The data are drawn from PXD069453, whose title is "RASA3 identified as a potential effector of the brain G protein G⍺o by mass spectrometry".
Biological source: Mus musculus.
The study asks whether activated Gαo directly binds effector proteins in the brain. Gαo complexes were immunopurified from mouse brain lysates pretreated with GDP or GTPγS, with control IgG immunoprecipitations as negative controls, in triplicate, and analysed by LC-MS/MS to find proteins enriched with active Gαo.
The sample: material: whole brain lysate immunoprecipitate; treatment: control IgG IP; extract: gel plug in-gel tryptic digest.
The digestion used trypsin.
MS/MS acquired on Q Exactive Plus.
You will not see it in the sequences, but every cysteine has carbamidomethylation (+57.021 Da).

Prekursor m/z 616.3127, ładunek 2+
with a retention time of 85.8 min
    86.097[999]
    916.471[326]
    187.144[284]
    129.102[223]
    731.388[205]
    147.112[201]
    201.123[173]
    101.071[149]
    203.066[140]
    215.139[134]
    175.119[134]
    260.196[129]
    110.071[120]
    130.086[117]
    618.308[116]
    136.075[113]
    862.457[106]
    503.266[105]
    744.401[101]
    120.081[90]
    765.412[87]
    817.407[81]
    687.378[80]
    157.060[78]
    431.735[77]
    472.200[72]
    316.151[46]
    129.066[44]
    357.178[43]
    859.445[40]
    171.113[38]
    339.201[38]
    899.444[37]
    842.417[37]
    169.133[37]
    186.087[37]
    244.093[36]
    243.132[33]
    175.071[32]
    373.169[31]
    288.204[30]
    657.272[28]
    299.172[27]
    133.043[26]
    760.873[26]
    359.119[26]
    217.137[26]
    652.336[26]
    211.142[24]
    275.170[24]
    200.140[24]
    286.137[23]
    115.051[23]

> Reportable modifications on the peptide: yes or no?
No, nothing to report.

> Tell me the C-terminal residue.
That is lysine (K).

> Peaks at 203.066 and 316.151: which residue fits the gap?
For a gap of 113.085, the match is leucine or isoleucine (L/I), with residue mass 113.084.

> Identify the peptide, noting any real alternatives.
SDLGQLDNEIK
Posterior probability: 99%

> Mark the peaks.
147.11 is y1+; 260.20 is y2+; 618.31 is y5+; 731.39 is y6+; 859.45 is y7+; 916.47 is y8+; 203.07 is b2+; 316.15 is b3+; 373.17 is b4+; 129.10 is y1-H2O+; 130.09 is y1-NH3+; 842.42 is y7-NH3+; 899.44 is y8-NH3+; 175.07 is a2+; 171.11 is int. LG; 186.09 is int. GQ; 215.14 is int. EI-CO; 243.13 is int. EI; 244.09 is int. NE; 286.14 is int. DLG; 299.17 is int. LGQ; 357.18 is int. QLD; 359.12 is int. DNE; 472.20 is int. LDNE; 86.10 is immonium L/I; 101.07 is immonium Q